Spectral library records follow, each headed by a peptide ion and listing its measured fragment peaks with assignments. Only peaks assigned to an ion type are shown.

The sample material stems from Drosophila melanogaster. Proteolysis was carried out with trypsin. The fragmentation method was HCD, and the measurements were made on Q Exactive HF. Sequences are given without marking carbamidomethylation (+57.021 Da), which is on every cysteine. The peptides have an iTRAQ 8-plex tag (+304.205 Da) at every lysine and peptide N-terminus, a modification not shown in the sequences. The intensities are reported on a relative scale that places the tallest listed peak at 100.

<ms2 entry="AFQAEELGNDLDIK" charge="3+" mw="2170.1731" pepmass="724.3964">
<mzs>101.0708 102.0548 305.2092 376.2459 451.3127 523.3154 564.3950 651.3701 679.4214 851.4532 980.4976</mzs>
<intensities>32 49 30 53 100 16 28 35 13 14 16</intensities>
<ion>"imm. Q" "imm. E" "tag ion" "b1+" "y1+" "b2+" "y2+" "b3+" "y3+" "b5+" "b6+"</ion>
</ms2>
Estimated confidence: 99%